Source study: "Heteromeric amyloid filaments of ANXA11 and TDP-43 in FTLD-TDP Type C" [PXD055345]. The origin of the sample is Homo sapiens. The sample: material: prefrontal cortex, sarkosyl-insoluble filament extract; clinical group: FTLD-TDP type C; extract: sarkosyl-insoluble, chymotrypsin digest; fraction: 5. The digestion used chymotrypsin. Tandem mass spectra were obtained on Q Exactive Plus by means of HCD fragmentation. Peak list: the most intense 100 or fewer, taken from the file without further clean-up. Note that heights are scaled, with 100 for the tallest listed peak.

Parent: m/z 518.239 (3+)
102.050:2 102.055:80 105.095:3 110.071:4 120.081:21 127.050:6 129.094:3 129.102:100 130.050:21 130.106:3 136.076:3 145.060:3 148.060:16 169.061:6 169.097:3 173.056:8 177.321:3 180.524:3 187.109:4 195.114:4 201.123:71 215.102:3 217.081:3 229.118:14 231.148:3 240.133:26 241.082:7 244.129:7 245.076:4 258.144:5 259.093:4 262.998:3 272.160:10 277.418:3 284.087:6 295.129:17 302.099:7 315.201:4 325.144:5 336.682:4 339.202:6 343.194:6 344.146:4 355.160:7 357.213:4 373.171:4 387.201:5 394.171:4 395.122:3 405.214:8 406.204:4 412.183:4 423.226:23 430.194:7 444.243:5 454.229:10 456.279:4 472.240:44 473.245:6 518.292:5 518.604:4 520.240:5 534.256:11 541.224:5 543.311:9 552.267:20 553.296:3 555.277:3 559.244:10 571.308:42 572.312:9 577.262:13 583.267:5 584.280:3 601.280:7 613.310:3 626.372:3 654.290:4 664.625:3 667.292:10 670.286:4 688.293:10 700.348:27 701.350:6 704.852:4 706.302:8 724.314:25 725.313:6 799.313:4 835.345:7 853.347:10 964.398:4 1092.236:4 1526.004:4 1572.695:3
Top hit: N(+0.98)LKDVEEGDEKFE [99%]
Modified residues: deamidation on N1 | Theoretical neutral mass: 1551.6940 Da | Intensity explained: 69% | Protein match: Ribosome maturation protein SBDS (SBDS, Q9Y3A5) | Protein positions: 238-250 | Species: Homo sapiens | Measured neutral mass: 1551.695 Da
Labelled peaks: 148.060 y1 | 295.129 y2 | 423.226 y3 | 552.267 y4 | 667.292 y5 | 724.314 y6 | 229.118 b2 | 357.213 b3 | 472.240 b4 | 571.308 b5 | 700.348 b6 | 130.050 y1-H2O | 405.214 y3-H2O | 534.256 y4-H2O | 325.144 y5-H2O++ | 706.302 y6-H2O | 835.345 y7-H2O | 654.290 y11-NH3++ | 339.202 b3-H2O | 454.229 b4-H2O | 553.296 b5-H2O | 201.123 a2 | 444.243 a4 | 543.311 a5 | 145.060 internal GD-CO | 173.056 internal GD | 187.109 internal DV-CO | 215.102 internal DV | 217.081 internal DE-CO | 240.133 internal EK-H2O | 241.082 internal EE-H2O | 244.129 internal KD | 245.076 internal DE | 258.144 internal EK | 259.093 internal EE | 284.087 internal EGD-H2O | 302.099 internal EGD | 343.194 internal KDV | 344.146 internal DVE | 355.160 internal DEK-H2O | 373.171 internal DEK | 430.194 internal GDEK | 456.279 internal LKDV | 520.240 internal DEKF | 102.055 imm. E | 120.081 imm. F | 473.245 b4 isotope | 572.312 b5 isotope | 701.350 b6 isotope | 725.313 y6 isotope